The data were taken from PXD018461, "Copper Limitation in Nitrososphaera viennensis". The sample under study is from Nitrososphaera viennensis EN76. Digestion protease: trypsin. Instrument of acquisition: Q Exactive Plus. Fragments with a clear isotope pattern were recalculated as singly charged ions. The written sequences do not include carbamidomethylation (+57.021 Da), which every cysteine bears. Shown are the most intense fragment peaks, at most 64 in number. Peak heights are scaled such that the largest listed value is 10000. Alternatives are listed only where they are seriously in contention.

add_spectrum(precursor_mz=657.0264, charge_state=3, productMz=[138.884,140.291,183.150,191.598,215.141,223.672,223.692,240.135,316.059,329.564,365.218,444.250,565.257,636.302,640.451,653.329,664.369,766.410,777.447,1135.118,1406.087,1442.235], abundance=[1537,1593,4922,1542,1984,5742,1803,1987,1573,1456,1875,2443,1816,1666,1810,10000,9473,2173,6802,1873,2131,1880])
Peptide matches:
- QGLDPAALTDPIIAEVFAK (prob. 0.90)
Mods: none
Elemental formula: C90H145N21O28
Calculated mass: 1968.0568 Da
Cleavages seen: 5 of 18
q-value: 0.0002
From protein: Glutamyl-tRNA(Gln) amidotransferase subunit E (gatE, A0A060HG15)
Residues: 529-547
Organism: Nitrososphaera viennensis
Precursor neutral mass: 1968.057 Da
Stretches of unproven order: Q1-A7, T9-I12, A14-V16, F17-K19
Peak identities: 215.141 internal LT, 240.135 internal PAA, 365.218 y_3, 565.257 b_6-NH3, 636.302 b_7-NH3, 653.329 b_7, 664.369 y_6, 766.410 b_8, 777.447 y_7